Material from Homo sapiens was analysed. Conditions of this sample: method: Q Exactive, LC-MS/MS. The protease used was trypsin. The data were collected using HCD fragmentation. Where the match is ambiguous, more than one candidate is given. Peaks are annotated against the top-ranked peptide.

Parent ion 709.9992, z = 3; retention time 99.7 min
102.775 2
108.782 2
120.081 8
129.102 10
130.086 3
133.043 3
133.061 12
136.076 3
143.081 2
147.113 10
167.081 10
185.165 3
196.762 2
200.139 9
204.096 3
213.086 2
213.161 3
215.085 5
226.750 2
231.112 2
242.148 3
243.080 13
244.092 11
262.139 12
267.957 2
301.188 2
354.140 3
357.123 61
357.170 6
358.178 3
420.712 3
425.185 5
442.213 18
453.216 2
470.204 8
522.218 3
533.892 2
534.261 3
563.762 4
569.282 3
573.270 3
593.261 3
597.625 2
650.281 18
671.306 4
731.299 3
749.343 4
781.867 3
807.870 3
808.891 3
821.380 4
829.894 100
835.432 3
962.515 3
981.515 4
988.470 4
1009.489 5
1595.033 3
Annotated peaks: y17^2+ at 829.894, b3 at 357.123, y6 at 650.281, a4 at 442.213, b2 at 243.080, y2 at 262.139, y1-H2O at 129.102, y1 at 147.113, b4 at 470.204, a2 at 215.085, y10 at 988.470, y17-NH3^2+ at 821.380, y7 at 749.343, y1-NH3 at 130.086, y4 at 522.218, y5 at 593.261, internal-AAV at 242.148, internal-AA at 143.081
What it could be:
1) [Gln->pyro-Glu]-QMNIPGGDRSTPAAVGAMEDK - very strong
Mods: cyclisation to pyroglutamate on the N-terminus
Molecular formula: C87H142N26O32S2
Calculated monoisotopic mass: 2126.9725 Da
Error: +1.5 ppm
Matched intensity: 65%
Measured neutral mass: 2126.976 Da
Order not shown by the fragments: Q1-M2, P5-T11, P12-A14, M18-E19